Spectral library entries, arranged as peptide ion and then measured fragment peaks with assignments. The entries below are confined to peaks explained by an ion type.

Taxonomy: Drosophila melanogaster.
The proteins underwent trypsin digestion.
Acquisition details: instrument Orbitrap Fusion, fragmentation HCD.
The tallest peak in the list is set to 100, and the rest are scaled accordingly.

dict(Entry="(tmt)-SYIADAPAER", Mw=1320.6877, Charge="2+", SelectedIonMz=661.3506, peak_mz=[136.0760, 141.1026, 158.0929, 169.0977, 175.1194, 187.0718, 201.0875, 230.1707, 240.1349, 287.1358, 289.2080, 298.1405, 300.1561, 304.1623, 317.2030, 358.1732, 369.1779, 375.1996, 452.2723, 455.2264, 462.2567, 472.2531, 480.2671, 525.2803, 526.2642, 543.2902, 565.3570, 593.3522, 641.2911, 652.3494, 658.3189, 664.3895, 729.3563, 761.4073, 779.4173, 822.4603, 842.4411, 850.4557, 1005.5054, 1018.5464], I=[2, 4, 4, 7, 35, 1, 1, 26, 2, 5, 8, 7, 1, 2, 21, 3, 2, 1, 9, 16, 2, 11, 24, 4, 7, 100, 6, 17, 1, 2, 4, 8, 6, 1, 50, 1, 3, 13, 3, 1], ion=["Imm-Y", "internal-AP-28", "y1-17", "internal-AP", "y1", "internal-AD", "internal-AE", "cleaved tag", "internal-APA", "y2-17", "a1", "internal-PAE", "internal-IAD", "y2", "b1", "y3-17", "internal-APAE", "y3", "a2", "y4-17", "b2-18", "y4", "b2", "y5-18", "y5-17", "y5", "a3", "b3", "y6-17", "prec-18(2+)", "y6", "b4", "y7", "b5-18", "b5", "a6", "y8", "b6", "y9", "b8"])
How sure: almost certain